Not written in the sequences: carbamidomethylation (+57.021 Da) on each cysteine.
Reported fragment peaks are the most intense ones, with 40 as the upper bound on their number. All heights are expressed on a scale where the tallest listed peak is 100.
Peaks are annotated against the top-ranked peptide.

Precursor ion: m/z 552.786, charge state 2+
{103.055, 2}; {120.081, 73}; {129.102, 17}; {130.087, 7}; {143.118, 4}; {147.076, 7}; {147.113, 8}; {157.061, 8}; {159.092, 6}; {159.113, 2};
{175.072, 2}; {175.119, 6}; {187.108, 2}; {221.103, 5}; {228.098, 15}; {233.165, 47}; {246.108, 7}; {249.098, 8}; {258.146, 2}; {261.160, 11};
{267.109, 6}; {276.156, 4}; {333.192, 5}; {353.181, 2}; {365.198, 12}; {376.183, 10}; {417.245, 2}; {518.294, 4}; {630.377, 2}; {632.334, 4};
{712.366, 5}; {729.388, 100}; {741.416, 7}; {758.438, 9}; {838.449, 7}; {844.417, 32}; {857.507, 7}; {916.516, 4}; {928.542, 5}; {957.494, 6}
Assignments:
120.081  imm(F)
175.119  y1
233.165  a2
261.160  b2
365.198  y6(2+)
376.183  b3
417.245  y3
518.294  y4
632.334  y5
712.366  y6-17
729.388  y6
844.417  y7
957.494  y8
Matches:
- FLDPNTLER [likely]
- FLN[Deamidated]PNTLER [unlikely]

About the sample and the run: The sample under study is from Homo sapiens. Conditions of this sample: material: cell line; strain: PEO1. Fragmentation | HCD.